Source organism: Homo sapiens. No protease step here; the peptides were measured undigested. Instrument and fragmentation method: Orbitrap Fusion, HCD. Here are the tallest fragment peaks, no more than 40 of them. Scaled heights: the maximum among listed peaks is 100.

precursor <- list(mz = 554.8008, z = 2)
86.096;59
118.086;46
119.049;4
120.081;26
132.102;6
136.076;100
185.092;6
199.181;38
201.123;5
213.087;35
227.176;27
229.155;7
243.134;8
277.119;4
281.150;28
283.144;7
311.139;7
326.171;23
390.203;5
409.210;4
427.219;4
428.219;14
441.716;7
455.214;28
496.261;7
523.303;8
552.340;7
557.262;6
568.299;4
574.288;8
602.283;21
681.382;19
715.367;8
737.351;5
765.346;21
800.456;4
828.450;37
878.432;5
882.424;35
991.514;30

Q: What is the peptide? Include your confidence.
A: LLPDLEFYV
Certainty: confident

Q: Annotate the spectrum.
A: 118.086 -> y1, 281.150 -> y2, 428.219 -> y3, 557.262 -> y4, 882.424 -> y7, 227.176 -> b2, 552.340 -> b5, 681.382 -> b6, 828.450 -> b7, 991.514 -> b8, 199.181 -> a2, 800.456 -> a7, 185.092 -> int(PD-CO), 213.087 -> int(PD), 243.134 -> int(LE), 277.119 -> int(EF), 283.144 -> int(FY-CO), 311.139 -> int(FY), 326.171 -> int(LPD), 390.203 -> int(LEF), 455.214 -> int(PDLE), 602.283 -> int(PDLEF), 765.346 -> int(PDLEFY), 86.096 -> immonium L/I, 120.081 -> immonium F, 136.076 -> immonium Y

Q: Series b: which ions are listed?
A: b2, b5, b6, b7 and b8.

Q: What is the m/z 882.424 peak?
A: m/z 882.424 is due to y7, that is, the last 7 residues (PDLEFYV), charge 1+.